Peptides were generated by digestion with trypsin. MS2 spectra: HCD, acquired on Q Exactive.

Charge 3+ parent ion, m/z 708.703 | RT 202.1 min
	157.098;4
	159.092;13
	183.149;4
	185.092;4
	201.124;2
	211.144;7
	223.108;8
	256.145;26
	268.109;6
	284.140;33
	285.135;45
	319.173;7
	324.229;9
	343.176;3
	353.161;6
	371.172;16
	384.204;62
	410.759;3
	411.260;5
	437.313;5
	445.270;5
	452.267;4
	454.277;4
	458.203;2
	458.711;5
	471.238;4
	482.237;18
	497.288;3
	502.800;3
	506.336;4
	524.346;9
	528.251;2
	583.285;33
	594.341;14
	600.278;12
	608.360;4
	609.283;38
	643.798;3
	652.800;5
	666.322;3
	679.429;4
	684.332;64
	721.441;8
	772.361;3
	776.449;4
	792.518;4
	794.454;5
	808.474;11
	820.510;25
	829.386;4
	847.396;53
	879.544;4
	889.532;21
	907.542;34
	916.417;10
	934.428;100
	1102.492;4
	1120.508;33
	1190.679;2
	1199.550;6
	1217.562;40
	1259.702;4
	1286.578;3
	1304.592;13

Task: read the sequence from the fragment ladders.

Precursor at m/z 708.703 and 3+, hence neutral mass 2123.087 Da.

The y series is read from the C-terminus and starts from water plus a proton (19.018):
y? 319.173: +300.155 = an unassigned stretch
y? 482.237: +163.064 = Y
y? 583.285: +101.048 = T
y? 684.332: +101.047 = T
y? 847.396: +163.064 = Y
y? 934.428: +87.032 = S
y? 1120.508: +186.080 = W
y? 1217.562: +97.054 = P
y? 1304.592: +87.030 = S
Gap between the last y ion and the whole peptide (MH+): 819.50 = an unassigned stretch

Stepping through the b ions from the N-terminus, beginning from a proton (1.007):
b2 285.135: +284.128 = a mass that would fit F + H
b3 384.204: +99.069 = V
b5 594.341: +210.137 = a mass that would fit L/I + P
b7 820.510: +226.169 = a mass that would fit L/I + L/I
b8 907.542: +87.032 = S
b10 1190.679: +283.137 = a mass that would fit P + W

So far the sequence reads {284.128}V{210.137}{226.169}SPWSYTTY{300.155}, with masses in place of the unread parts.

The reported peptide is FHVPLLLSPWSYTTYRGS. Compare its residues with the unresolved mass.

284.128: FH, 284.127 by calculation
210.137: PL, 210.137 by calculation
226.169: LL, 226.168 by calculation
300.155: RGS, 300.155 by calculation
The whole peptide comes to 2123.084 Da, against 2123.087 measured.

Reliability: 0.99
Assigned peaks: y(8) = 934.43; y(6) = 684.33; b(3) = 384.20; y(7) = 847.40; b(2) = 285.14; y(10) = 1217.56; y(10)^2 = 609.28; b(8) = 907.54; y(5) = 583.29; int(PW) = 284.14; y(9) = 1120.51; int(PW-CO) = 256.15; b(7) = 820.51; b(8)-H2O = 889.53; y(4) = 482.24; int(SPW) = 371.17; b(5) = 594.34; y(11) = 1304.59; imm W = 159.09; y(10)-H2O^2 = 600.28; y(8)-H2O = 916.42; int(PLL) = 324.23; int(PLLLS) = 524.35; int(PL) = 211.14; y(3) = 319.17; y(10)-H2O = 1199.55; int(SPW-H2O) = 353.16; y(11)^2 = 652.80; b(8)-H2O^2 = 445.27; int(PLLL) = 437.31; y(8)-H2O^2 = 458.71; int(LLSP) = 411.26; int(PL-CO) = 183.15; int(SP) = 185.09; a(8) = 879.54; b(11)-H2O = 1259.70; int(SP-CO) = 157.10; y(9)-H2O = 1102.49; y(7)-H2O = 829.39; a(7) = 792.52; b(8)^2 = 454.28; b(9)^2 = 502.80; y(6)-H2O = 666.32; y(11)-H2O^2 = 643.80; b(7)^2 = 410.76; y(11)-H2O = 1286.58; b(10) = 1190.68; int(SPWS) = 458.20; int(LS) = 201.12